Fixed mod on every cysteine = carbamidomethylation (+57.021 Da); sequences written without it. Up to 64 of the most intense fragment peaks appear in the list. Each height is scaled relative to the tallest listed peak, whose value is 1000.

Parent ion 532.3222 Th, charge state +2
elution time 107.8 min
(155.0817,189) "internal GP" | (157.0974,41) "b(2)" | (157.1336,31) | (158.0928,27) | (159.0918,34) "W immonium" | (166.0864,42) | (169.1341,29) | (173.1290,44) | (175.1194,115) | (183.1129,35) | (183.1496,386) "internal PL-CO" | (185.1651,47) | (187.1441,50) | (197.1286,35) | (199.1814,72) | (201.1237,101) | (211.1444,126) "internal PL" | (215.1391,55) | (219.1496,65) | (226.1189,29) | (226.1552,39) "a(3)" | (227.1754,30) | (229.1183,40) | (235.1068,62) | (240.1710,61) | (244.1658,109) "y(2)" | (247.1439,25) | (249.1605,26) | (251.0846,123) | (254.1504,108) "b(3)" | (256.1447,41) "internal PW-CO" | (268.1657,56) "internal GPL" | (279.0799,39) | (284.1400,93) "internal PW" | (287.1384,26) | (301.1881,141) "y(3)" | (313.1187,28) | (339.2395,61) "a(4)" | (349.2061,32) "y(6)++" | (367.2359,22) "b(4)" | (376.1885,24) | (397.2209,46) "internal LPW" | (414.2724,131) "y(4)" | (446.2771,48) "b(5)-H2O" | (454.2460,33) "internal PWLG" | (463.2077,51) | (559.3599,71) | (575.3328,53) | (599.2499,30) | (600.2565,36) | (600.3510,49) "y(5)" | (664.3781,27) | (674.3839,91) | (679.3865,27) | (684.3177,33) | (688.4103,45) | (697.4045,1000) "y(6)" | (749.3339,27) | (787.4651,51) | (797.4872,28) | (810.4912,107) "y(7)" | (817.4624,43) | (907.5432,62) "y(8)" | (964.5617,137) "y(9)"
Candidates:
1. VGPLPWLGPK, probability 0.99
Precursor mass error: +6.8 ppm
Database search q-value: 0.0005
Stretches of unproven order: P9-K10

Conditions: The digest was prepared with trypsin. Spectra were acquired on Q Exactive.